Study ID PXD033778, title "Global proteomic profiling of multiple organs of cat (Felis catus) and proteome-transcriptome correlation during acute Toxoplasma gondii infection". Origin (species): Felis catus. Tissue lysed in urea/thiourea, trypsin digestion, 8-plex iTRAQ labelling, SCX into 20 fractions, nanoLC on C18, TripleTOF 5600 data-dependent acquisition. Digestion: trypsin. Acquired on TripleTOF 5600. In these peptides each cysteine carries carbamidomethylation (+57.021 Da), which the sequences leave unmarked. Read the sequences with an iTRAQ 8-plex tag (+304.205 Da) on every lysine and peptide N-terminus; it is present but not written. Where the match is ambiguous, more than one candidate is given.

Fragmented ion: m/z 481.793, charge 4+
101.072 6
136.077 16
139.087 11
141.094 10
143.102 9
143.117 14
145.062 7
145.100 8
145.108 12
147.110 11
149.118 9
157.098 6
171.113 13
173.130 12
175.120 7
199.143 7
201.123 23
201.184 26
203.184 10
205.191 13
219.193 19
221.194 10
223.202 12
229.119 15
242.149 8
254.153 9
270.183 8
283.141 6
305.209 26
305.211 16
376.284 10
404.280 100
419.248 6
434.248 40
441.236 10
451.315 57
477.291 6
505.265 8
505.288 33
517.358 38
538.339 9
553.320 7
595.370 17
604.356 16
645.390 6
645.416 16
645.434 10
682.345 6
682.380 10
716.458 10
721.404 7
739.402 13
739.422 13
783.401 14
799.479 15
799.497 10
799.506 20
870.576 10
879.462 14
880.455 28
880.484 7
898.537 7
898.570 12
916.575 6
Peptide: VLQATVVAVGSGSK, probability 99%
Modified residues: only the fixed ones; Formula: C71[13C]14H150N22[15N]2O25; Monoisotopic mass: 1923.1614 Da; Explained intensity: 34%; Bonds covered: 8 of 13; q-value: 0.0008; From protein: 10 kDa heat shock protein, mitochondrial (A0ABI7YC17); Measured neutral mass: 1923.143 Da
Peak identities: 451.32 is y1; 595.37 is y3; 739.42 is y5; 404.28 is b1; 517.36 is b2; 645.42 is b3; 716.46 is b4; 916.58 is b6; 721.40 is y5-18; 799.50 is b5-18; 898.57 is b6-18; 376.28 is a1; 477.29 is parent-18^4; 270.18 is VVA internal; 305.21 is whole tag